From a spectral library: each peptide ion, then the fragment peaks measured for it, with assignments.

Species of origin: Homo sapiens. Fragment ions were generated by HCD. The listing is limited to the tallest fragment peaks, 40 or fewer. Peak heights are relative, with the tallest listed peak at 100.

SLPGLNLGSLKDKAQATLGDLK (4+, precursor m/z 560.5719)
129.1022[24] <y1-H2O+>;
130.0862[9] <y1-NH3+>;
147.1126[17] <y1+>;
155.0814[15];
173.1283[100] <a2+>;
201.1232[21] <b2+>;
242.1856[6] <y2-H2O+>;
260.1964[61] <y2+>;
268.1646[8] <int(LPG)>;
382.2083[14] <int(PGLN)>;
432.2451[8] <y4+>;
495.2918[7] <int(PGLNL)>;
496.9986[7];
506.2905[11];
510.5425[33] <y20++++>;
510.7928[96];
511.0435[38];
593.9908[20];
594.3265[41];
629.3641[6];
644.3668[7] <y12++>;
646.3781[9] <y6+>;
648.0353[12] <y19+++>;
648.3704[23] <y19+++ M+1>;
674.7175[9];
680.3881[33] <y20+++>;
680.7214[71] <y20+++ M+1>;
717.4112[12] <y7+>;
772.9352[16] <y15++>;
773.4368[23] <y15++ M+1>;
829.4758[8] <y16++>;
829.9817[9] <y16++ M+1>;
842.4591[10];
886.5014[9] <y17++>;
887.0009[13] <y17++ M+1>;
890.4805[12];
890.9839[22];
916.5103[7] <y9+>;
971.5497[7] <y19++>;
972.0544[11] <y19++ M+1>
Posterior probability: 99%

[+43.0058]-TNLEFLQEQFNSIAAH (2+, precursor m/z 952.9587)
198.0868[11];
200.1389[5] <int(NL-CO)>;
216.0974[7];
227.1134[15] <y2+>;
228.1343[9] <int(NL)>;
241.0925[47] <b2-H2O+>;
243.1331[9] <int(LE)>;
259.1031[41] <b2+>;
298.1503[37] <y3+>;
329.1807[5];
344.1921[30] <a3+>;
357.1758[14] <int(NLE)>;
372.1868[85] <b3+>;
390.2030[8] <int(LEF)>;
411.2340[11] <y4+>;
441.1966[6];
458.2238[9];
484.2029[12] <b4-NH3+>;
498.2658[15] <y5+>;
501.2295[100] <b4+>;
504.2431[5] <int(NLEF)>;
612.3100[19] <y6+>;
648.2966[39] <b5+>;
759.3760[24] <y7+>;
761.3795[10] <b6+>;
870.4103[11] <y8-NH3+>;
887.4327[15] <y8+>;
934.5030[5];
998.4666[8] <y9-H2O+>;
1016.4760[33] <y9+>;
1109.5022[5];
1126.5240[6] <y10-H2O+>;
1127.5116[26] <y10-NH3+>;
1144.5356[28] <y10+>;
1257.6199[29] <y11+>;
1293.6193[6] <b10+>;
1387.6666[6] <y12-NH3+>;
1404.6876[31] <y12+>;
1516.7161[6] <y13-NH3+>;
1533.7336[13] <y13+>
Posterior probability: 99%